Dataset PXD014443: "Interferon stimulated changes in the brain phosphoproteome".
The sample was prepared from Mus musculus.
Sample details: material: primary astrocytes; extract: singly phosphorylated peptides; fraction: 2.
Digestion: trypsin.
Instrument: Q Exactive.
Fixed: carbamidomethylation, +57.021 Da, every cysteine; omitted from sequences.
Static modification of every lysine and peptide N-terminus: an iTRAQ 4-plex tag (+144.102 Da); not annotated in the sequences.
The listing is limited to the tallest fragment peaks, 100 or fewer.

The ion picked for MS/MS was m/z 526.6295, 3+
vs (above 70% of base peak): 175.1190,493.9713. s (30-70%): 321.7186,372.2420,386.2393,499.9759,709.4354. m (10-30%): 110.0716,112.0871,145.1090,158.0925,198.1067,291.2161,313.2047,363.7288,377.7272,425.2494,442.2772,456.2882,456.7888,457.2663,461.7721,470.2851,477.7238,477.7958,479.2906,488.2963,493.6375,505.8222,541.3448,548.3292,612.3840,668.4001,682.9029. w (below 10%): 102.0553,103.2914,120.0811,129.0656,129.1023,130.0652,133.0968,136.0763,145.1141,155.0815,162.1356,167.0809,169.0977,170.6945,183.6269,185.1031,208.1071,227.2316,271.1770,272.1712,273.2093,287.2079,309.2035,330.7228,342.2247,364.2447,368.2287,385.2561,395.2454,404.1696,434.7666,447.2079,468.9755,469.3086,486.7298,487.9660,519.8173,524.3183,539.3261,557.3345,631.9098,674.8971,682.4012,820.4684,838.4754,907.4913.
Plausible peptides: {"RKS(ph)EPAVGPLR": "very high"}
PTMs: phosphorylation on S3
Chemical formula: C60[13C]6H117N20[15N]2O20P
Monoisotopic mass: 1576.8694 Da
Mass error: -1.7 ppm
Share of listed intensity explained: 56%
Bond coverage: 8 of 10
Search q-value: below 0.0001
Source protein: Sorbin and SH3 domain-containing protein 2 (Sorbs2, Q3UTJ2)
Position in protein: 337-347
Species: Mus musculus
Peak labels: y1 (175.1190), y3 (385.2561), y4 (442.2772), y5 (541.3448), y5++ (271.1770), y6 (612.3840), y7 (709.4354), y8 (838.4754), b2++ (287.2079), y1-NH3 (158.0925), y3-NH3 (368.2287), y4-NH3 (425.2494), y5-NH3 (524.3183), y8-H2O (820.4684), y9-H3PO4 (907.4913), b3-H3PO4++ (321.7186), b4-H3PO4++ (386.2393), b5-H3PO4++ (434.7666), b6-H3PO4++ (470.2851), b7-H3PO4++ (519.8173), b8-H3PO4++ (548.3292), prec-H3PO4+++ (493.9713), int GP (155.0815), int PA (169.0977), imm. E (102.0553), imm. R-NH3 (112.0871), intact tag (145.1090)